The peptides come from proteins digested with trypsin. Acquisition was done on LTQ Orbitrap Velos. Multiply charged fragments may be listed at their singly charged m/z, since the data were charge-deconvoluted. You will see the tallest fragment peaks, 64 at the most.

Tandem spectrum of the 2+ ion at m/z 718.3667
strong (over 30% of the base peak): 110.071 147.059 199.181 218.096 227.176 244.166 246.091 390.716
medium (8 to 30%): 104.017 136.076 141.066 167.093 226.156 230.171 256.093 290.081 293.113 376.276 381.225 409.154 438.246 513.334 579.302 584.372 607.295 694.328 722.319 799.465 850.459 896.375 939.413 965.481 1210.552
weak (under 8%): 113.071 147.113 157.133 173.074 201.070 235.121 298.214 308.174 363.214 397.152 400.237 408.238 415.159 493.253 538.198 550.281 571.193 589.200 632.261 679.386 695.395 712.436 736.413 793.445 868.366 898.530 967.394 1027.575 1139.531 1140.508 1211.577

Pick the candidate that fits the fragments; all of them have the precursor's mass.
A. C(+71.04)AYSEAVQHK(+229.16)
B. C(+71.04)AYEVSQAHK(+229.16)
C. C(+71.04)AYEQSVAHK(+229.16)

B, that is, C(+71.04)AYEVSQAHK(+229.16).

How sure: near certain, 99%
Annotation:
- 376.276: y1
- 513.334: y2
- 584.372: y3
- 712.436: y4
- 799.465: y5
- 400.237: y5++
- 898.530: y6
- 1027.575: y7
- 246.091: b2
- 409.154: b3
- 538.198: b4
- 147.059: a1
- 218.096: a2
- 110.071: immonium H
- 136.076: immonium Y
- 230.171: intact tag